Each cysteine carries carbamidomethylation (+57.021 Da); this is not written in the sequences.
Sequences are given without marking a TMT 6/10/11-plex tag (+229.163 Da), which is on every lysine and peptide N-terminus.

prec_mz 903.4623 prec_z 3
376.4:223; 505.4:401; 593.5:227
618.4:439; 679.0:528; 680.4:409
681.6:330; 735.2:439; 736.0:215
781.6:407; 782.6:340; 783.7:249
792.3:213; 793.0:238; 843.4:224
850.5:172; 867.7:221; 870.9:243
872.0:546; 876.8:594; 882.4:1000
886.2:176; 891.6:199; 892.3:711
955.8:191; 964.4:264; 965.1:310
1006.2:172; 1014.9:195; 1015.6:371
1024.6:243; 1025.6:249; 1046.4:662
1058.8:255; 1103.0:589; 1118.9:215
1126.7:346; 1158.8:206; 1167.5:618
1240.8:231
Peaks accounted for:
ion	m/z
y1 +K	376.4
y2 +E	505.4
y3 +L	618.4
y4 +Y	781.6
y6 +N[+0.9840]E	1025.6
y7 +T	1126.7
y8 +N	1240.8
y15^2+	1014.9
y16^2+ +S	1058.8
b3 +LHI	593.5
b4 +S	680.4
b11^2+	735.2
b15^2+	964.4
b16^2+ +Y	1046.4
b17^2+ +L	1103.0
b18^2+ +E	1167.5
y15-H2O^2+	1006.2
b15-H2O^2+	955.8
b12^2+ or y11^2+	792.3
Assignment: LHISPSNM[+15.9949]TNQNTN[+0.9840]EYLEK [speculative, 35%]; else LHISPSNM[+15.9949]TNQN[+0.9840]TNEYLEK [speculative, 20%]; else LHISPSNM[+15.9949]TN[+0.9840]QNTNEYLEK [speculative, 15%]; else LHISPSN[+0.9840]M[+15.9949]TNQNTNEYLEK [speculative, 15%]
Same sequence; the site is what is uncertain.
Protein: Histone deacetylase 1 (HDAC1, Q13547); Protein positions: 343-361; Protein's organism: Homo sapiens; Precursor neutral mass: 2707.365 Da

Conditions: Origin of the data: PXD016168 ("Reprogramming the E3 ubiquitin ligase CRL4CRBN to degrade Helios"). Origin (species): Homo sapiens. Conditions of this sample: run type: fraction series; strain: Jurkat; material: cells; health: T-cell acute lymphoblastic leukemia cell line; time: 4 hours; tmt channels: vehicle (DMSO) x3, ALV1 1 µM, ALV2 1 µM; fraction: 15. The peptides come from proteins digested with trypsin. Peptides were fragmented with CID and the spectra were recorded on Orbitrap Fusion Lumos. Expect fragment mass errors of up to 0.5 m/z.